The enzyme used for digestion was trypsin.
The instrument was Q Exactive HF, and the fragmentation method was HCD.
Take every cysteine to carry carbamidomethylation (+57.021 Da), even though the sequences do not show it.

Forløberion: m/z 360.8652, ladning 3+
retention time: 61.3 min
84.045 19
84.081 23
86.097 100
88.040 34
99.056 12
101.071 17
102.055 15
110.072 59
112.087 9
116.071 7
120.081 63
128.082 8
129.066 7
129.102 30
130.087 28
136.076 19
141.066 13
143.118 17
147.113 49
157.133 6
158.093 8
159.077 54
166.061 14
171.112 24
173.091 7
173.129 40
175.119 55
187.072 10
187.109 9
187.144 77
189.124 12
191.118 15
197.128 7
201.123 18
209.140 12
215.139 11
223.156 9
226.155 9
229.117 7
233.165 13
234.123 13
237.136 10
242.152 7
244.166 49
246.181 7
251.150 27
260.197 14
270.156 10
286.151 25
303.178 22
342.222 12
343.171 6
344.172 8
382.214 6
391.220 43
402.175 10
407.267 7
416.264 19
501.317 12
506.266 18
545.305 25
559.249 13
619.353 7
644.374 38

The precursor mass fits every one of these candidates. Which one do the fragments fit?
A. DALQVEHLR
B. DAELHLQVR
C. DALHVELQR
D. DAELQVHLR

Chosen: C (DALHVELQR). How many b and y ions match? 3 for A, 2 for B, 7 for C and 2 for D.

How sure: 0.99
Fragment assignments:
| m/z | ion |
|---|---|
| 84.045 | immonium E-H2O |
| 86.097 | immonium L/I |
| 88.040 | a1 |
| 101.071 | immonium Q |
| 102.055 | immonium E |
| 110.072 | immonium H |
| 112.087 | immonium R-NH3 |
| 158.093 | y1-NH3 |
| 159.077 | a2 |
| 175.119 | y1 |
| 187.072 | b2 |
| 286.151 | y2-NH3 |
| 303.178 | y2 |
| 382.214 | y6-H2O 2+ |
| 391.220 | y6 2+ |
| 416.264 | y3 |
| 545.305 | y4 |
| 644.374 | y5 |